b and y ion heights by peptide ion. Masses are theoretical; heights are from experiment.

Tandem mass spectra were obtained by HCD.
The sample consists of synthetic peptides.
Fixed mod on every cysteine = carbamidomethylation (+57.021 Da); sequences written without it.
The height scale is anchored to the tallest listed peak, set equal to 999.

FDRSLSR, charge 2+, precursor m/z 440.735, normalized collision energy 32
175.1190 719 y1
262.1510 120 y2
263.1026 110 b2
309.6877 999 y5^2+
367.2012 100 y6^2+
375.2350 80 y3
419.2037 120 b3
462.2671 509 y4
506.2358 80 b4
619.3198 190 b5
706.3519 250 b6

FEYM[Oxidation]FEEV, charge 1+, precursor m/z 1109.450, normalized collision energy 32
118.0863 30 y1
277.1183 999 b2
440.1816 539 b3
587.2170 260 b4
670.2753 110 y5
734.2854 40 b5

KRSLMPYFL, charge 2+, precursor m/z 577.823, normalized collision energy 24
132.1019 40 y1
279.1703 310 y2
357.2100 30 b6^2+
438.7416 220 b7^2+
442.2336 10 y3
485.3195 20 b4
512.2759 999 b8^2+
539.2864 210 y4
616.3599 320 b5
670.3269 10 y5
713.4127 30 b6
876.4760 380 b7
1023.5444 60 b8
1026.5441 10 y8

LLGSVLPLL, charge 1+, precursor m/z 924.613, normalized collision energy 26
227.1754 60 b2
245.1860 50 y2
284.1969 40 b3
342.2387 999 y3
371.2289 70 b4
455.3228 589 y4
470.2973 969 b5
554.3912 20 y5
583.3813 719 b6
680.4341 130 b7
698.4447 40 y7
793.5182 150 b8

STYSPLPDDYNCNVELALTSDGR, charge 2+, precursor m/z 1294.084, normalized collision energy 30
175.1190 20 y1
189.0870 60 b2
232.1404 310 y2
347.1674 80 y3
352.1503 70 b3
434.1994 270 y4
439.1823 200 b4
535.2471 569 y5
536.2351 250 b5
648.3311 450 y6
649.3192 260 b6
719.3682 549 y7
832.4523 290 y8
961.4949 420 y9
969.9285 999 y17^2+
976.4258 20 b9
1026.4706 50 y18^2+
1060.5634 100 y10
1074.9969 549 y19^2+
1118.5129 240 y20^2+
1174.6062 130 y11
1334.6368 150 y12
1448.6798 150 y13
1611.7432 100 y14
1726.7701 40 y15
1938.8499 170 y17
1939.8379 190 b17

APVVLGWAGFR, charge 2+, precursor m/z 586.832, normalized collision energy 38
169.0972 909 b2
175.1190 190 y1
268.1656 699 b3
322.1874 10 y2
367.2340 260 b4
379.2088 90 y3
450.2459 140 y4
480.3181 20 b5
636.3253 160 y5
693.3467 999 y6
806.4308 939 y7
905.4992 749 y8
1004.5676 340 y9
1101.6204 30 y10

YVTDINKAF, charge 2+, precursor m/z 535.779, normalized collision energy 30
166.0863 210 y1
237.1234 80 y2
263.1390 669 b2
364.1867 70 b3
365.2183 160 y3
404.7136 30 y7^2+
453.2400 20 b8^2+
479.2613 180 y4
592.3453 160 y5
707.3723 170 y6
808.4199 999 y7
834.4356 20 b7
905.4727 70 b8
907.4883 90 y8

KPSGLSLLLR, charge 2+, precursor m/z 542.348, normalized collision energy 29
175.1190 80 y1
226.1550 190 b2
288.2030 10 y2
401.2871 20 y3
478.3004 549 y9^2+
483.2926 40 b5
514.3712 30 y4
601.4032 130 y5
683.4086 20 b7
714.4872 40 y6
771.5087 160 y7
796.4927 30 b8
858.5407 509 y8
909.5768 40 b9
955.5935 999 y9

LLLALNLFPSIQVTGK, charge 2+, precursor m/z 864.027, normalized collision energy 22
204.1343 30 y2
227.1754 70 b2
305.1819 110 y3
340.2595 110 b3
404.2504 50 y4
411.2966 240 b4
524.3807 190 b5
532.3090 90 y5
602.3402 30 y11^2+
638.4236 170 b6
694.4008 20 y13^2+
732.4250 90 y7
750.9429 90 y14^2+
751.5076 270 b7
829.4778 999 y8
898.5760 230 b8
976.5462 749 y9
1089.6302 210 y10
1195.7449 20 b11
1203.6732 390 y11
1316.7573 130 y12
1387.7944 70 y13
1422.8719 20 b13
1523.9196 10 b14

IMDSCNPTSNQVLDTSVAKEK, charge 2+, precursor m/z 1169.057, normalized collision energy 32
147.1128 40 y1
245.1318 150 b2
276.1554 190 y2
360.1588 190 b3
404.2504 260 y3
447.1908 140 b4
475.2875 539 y4
574.3559 160 y5
607.2214 100 b5
661.3879 320 y6
709.8779 30 y13^2+
721.2643 270 b6
762.4356 629 y7
808.9282 380 y15^2+
818.3171 30 b7
865.9496 160 y16^2+
877.4625 460 y8
919.3648 60 b8
945.9649 70 y17^2+
989.4810 250 y18^2+
990.5466 619 y9
1006.3969 40 b9
1046.9944 180 y19^2+
1089.6150 280 y10
1096.0039 40 b20^2+
1112.5146 70 y20^2+
1120.4398 50 b10
1217.6736 160 y11
1248.4983 90 b11
1331.7166 250 y12
1347.5668 80 b12
1418.7485 280 y13
1519.7963 150 y14
1575.6777 30 b14
1616.8490 999 y15
1730.8920 160 y16